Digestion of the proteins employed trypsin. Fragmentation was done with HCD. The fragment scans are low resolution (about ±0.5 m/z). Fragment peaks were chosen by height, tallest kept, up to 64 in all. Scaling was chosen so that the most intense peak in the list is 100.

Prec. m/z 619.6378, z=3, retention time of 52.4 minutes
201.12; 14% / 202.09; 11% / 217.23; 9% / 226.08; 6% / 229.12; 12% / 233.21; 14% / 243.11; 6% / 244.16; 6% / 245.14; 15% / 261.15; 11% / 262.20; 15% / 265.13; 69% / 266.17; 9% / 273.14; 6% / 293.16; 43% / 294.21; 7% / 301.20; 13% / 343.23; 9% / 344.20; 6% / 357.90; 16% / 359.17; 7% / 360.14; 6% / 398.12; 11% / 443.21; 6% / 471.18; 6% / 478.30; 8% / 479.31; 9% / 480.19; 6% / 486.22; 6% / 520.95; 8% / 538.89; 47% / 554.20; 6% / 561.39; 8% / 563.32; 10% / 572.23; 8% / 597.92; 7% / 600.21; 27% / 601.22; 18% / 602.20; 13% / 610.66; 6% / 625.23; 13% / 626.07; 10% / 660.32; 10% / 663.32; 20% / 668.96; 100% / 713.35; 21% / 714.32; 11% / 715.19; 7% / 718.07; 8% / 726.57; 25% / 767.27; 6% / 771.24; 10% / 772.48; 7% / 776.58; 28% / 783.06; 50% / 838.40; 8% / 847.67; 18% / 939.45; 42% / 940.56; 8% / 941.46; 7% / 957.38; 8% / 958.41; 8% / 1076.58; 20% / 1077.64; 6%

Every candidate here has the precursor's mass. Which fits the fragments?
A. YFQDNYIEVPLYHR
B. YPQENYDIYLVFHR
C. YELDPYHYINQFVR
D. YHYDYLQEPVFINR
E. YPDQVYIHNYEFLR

The answer is C, YELDPYHYINQFVR.

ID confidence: 0.99
Fragment assignments:
m/z 265.13: a2
m/z 293.16: b2
m/z 538.89: y8^2
m/z 597.92: b9^2
m/z 600.21: b5-18
m/z 663.32: y5
m/z 668.96: y10^2
m/z 726.57: y11^2
m/z 776.58: y6
m/z 783.06: y12^2
m/z 838.40: y13-18^2
m/z 847.67: y13^2
m/z 939.45: y7
m/z 940.56: y7 M+1
m/z 1076.58: y8
m/z 1077.64: y8 M+1